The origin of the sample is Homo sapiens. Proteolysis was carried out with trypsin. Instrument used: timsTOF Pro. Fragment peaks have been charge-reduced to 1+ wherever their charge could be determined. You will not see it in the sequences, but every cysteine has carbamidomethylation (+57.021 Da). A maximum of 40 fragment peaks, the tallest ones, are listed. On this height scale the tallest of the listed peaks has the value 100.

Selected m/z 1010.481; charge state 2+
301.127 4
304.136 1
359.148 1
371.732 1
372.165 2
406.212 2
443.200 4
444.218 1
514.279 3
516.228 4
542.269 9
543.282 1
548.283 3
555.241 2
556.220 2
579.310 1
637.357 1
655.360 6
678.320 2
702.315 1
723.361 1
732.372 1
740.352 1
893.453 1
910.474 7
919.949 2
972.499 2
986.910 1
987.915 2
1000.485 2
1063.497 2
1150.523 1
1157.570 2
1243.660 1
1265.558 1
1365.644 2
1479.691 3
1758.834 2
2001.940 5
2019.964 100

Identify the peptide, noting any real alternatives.
YHAAVLTNSAEWEAACVK - near certain

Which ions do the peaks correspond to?
ion	m/z
y3	406.21
y5	548.28
y9	1063.50
y10	1150.52
b2	301.13
b3	372.17
b4	443.20
b5	542.27
b6	655.36
b11	1157.57
y17-H2O^2	919.95
b6-H2O	637.36
a5	514.28
precursor	2019.96

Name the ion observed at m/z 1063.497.
That's y9 at m/z 1063.497, in other words the last 9 residues (AEWEAACVK), charge 1+.